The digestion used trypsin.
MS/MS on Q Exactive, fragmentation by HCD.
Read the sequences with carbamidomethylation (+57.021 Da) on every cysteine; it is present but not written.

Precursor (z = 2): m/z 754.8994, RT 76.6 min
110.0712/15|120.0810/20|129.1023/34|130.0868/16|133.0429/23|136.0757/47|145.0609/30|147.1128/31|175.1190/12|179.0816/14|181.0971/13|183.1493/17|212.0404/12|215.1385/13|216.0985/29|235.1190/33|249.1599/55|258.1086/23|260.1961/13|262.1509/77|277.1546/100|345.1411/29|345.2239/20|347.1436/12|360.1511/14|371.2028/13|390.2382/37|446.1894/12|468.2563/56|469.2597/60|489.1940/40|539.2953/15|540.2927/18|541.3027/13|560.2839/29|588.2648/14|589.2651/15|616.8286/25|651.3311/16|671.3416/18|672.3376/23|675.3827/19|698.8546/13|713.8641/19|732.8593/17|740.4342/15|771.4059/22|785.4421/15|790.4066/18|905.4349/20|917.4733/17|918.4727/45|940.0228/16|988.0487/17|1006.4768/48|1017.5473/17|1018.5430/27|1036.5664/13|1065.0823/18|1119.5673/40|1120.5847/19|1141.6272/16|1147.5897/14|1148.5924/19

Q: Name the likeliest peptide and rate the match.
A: LYILTDDGKLDSR (confident)

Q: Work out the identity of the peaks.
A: imm Y 136.08, y(1) 175.12, a(2) 249.16, y(2) 262.15, b(2) 277.15, y(3)-NH3 360.15, b(3) 390.24, y(10)++ 560.28, y(11)++ 616.83, y(6) 675.38, y(7) 790.41, y(8) 905.43, y(9) 1006.48, y(10) 1119.57

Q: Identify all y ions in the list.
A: y1, y2, y6, y7, y8, y9, y10 and y11.

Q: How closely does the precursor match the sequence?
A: Using the theoretical m/z of 754.9014, one obtains an error of -2.6 ppm.

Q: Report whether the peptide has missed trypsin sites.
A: n = 1; after K9.

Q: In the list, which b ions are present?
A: b2 and b3.